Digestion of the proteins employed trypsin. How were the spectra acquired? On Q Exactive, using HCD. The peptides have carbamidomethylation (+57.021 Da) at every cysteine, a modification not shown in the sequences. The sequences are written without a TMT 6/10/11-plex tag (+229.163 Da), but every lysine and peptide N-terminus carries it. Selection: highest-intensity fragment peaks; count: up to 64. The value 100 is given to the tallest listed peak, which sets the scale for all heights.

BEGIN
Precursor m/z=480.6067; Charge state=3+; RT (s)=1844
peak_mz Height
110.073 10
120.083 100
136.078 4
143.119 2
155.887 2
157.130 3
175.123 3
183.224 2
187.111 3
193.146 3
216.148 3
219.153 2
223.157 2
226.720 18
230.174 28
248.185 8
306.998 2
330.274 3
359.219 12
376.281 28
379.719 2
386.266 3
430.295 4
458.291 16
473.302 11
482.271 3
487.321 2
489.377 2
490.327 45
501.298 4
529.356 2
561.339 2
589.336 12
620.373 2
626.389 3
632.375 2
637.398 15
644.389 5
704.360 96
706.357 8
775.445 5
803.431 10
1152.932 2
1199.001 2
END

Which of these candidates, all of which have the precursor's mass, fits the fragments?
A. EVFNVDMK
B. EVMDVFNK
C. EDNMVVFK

Option B: EVMDVFNK. Matched b and y ions per candidate: 3 for A, 8 for B and 2 for C.

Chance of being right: 99%
Labelled peaks:
120.083	imm. F
704.360	b(4)
490.327	y(2)
230.174	whole tag
376.281	y(1)
458.291	b(2)
637.398	y(3)
589.336	b(3)
359.219	b(1)
473.302	y(2)-NH3
803.431	b(5)
775.445	a(5)
430.295	a(2)
620.373	y(3)-NH3
561.339	a(3)